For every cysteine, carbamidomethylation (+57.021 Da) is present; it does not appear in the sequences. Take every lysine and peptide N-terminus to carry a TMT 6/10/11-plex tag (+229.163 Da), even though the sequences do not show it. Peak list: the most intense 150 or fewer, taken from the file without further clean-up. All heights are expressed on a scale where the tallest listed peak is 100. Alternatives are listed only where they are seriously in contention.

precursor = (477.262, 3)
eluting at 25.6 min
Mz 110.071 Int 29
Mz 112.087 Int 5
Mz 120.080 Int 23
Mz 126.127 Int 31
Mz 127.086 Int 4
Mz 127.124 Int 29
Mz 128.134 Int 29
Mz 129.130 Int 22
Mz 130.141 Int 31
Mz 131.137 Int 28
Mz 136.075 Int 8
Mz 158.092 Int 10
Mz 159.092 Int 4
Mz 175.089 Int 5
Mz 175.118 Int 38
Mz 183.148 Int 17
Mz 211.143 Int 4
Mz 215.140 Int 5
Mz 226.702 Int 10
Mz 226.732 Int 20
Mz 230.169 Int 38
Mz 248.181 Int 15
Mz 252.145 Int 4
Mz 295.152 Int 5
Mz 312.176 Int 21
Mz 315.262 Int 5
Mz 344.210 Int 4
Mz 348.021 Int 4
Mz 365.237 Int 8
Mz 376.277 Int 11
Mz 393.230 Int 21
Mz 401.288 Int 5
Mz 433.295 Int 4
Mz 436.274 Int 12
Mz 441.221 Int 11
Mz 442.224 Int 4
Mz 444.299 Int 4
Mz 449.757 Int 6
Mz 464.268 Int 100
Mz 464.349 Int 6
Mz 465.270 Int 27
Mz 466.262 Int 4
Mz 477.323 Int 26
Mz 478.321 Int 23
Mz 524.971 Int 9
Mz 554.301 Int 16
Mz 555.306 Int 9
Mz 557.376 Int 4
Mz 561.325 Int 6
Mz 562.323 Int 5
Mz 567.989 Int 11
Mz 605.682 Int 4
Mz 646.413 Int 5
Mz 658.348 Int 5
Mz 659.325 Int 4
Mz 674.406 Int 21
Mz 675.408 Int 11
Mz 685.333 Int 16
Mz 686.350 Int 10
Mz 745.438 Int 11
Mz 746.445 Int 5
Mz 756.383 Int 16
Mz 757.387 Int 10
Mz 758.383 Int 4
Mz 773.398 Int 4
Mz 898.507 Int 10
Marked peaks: 175.118 -> y1+; 312.176 -> y2+; 441.221 -> y3+; 554.301 -> y4+; 685.333 -> y5+; 756.383 -> y6+; 393.230 -> b1+; 464.268 -> b2+; 561.325 -> b3+; 674.406 -> b4+; 745.438 -> b5+; 158.092 -> y1-NH3+; 295.152 -> y2-NH3+; 365.237 -> a1+; 436.274 -> a2+; 646.413 -> a4+; 183.148 -> int(PI-CO); 211.143 -> int(PI); 110.071 -> immonium H; 112.087 -> immonium R-NH3; 136.075 -> immonium Y; 230.169 -> cleaved tag; 126.127 -> reporter; 127.124 -> reporter; 128.134 -> reporter; 129.130 -> reporter; 130.141 -> reporter; 131.137 -> reporter; 442.224 -> y3+ iso1; 465.270 -> b2+ iso1; 555.306 -> y4+ iso1; 675.408 -> b4+ iso1; 746.445 -> b5+ iso1; 757.387 -> y6+ iso1; 758.383 -> y6+ iso2
Top candidate: YAPIAMLEHR 99%
Modified residues: only the fixed ones | Formula: C62[13C]4H105N16[15N]O16S | Backbone bonds with an ion: 9 of 9 | Measured neutral mass: 1428.764 Da | Residues whose order the peaks leave open: none

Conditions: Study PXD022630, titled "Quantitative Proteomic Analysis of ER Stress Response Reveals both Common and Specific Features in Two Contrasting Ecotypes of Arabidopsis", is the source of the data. The material is from Arabidopsis thaliana. Digestion protease: trypsin. Acquisition: HCD on Q Exactive.